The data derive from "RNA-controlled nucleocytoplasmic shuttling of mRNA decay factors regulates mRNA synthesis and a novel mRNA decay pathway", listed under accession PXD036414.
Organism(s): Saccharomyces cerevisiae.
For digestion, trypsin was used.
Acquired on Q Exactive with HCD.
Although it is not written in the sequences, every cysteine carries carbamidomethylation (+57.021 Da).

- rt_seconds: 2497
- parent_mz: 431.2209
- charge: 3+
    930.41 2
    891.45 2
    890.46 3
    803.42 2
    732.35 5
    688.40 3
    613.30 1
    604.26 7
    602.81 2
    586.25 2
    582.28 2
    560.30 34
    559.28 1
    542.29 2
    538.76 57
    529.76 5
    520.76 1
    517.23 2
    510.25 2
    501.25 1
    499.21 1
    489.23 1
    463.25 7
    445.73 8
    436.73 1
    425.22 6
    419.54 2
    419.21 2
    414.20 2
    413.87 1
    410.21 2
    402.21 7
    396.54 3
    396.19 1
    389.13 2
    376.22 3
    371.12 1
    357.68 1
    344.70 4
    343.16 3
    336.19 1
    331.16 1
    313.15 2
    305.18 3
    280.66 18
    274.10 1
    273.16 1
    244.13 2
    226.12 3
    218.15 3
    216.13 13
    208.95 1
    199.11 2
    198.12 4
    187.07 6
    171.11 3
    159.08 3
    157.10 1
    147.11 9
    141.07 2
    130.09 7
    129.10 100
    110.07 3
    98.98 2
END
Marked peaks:
y1-H2O	129.10
y1-NH3	130.09
internal SA-H2O	141.07
y1	147.11
internal SA	159.08
internal GE	187.07
b2-H2O	198.12
b2-NH3	199.11
b2	216.13
y2	218.15
internal DK	244.13
b3	273.16
internal GES	274.10
y6++	280.66
y3	305.18
internal SDK-H2O	313.15
internal SDK	331.16
y7-NH3++	336.19
internal PSAS	343.16
y7++	344.70
b7-H2O++	357.68
y4	376.22
internal GESD	389.13
internal PSASA	414.20
parent-H2O+++	425.22
y9-H2O++	436.73
y9++	445.73
y5	463.25
b5	489.23
y10-H2O++	501.25
y10++	510.25
y11-H2O++	529.76
y11++	538.76
y6-H2O	542.29
y6	560.30
b6-H2O	586.25
y12++	602.81
b6	604.26
y7	688.40
b7	732.35
y8	803.42
y9	890.46
Best match: SKGESDKPSASAK
Confidence in the match: 99%
Modified residues: none
Chemical formula: C52H90N16O22
Explained intensity: 89%
Bond coverage: 12 of 12
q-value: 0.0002
Protein: Eukaryotic translation initiation factor 5B (FUN12, P39730)
Location: 148-160
Organism: Saccharomyces cerevisiae
Order not fixed by the main ion series: none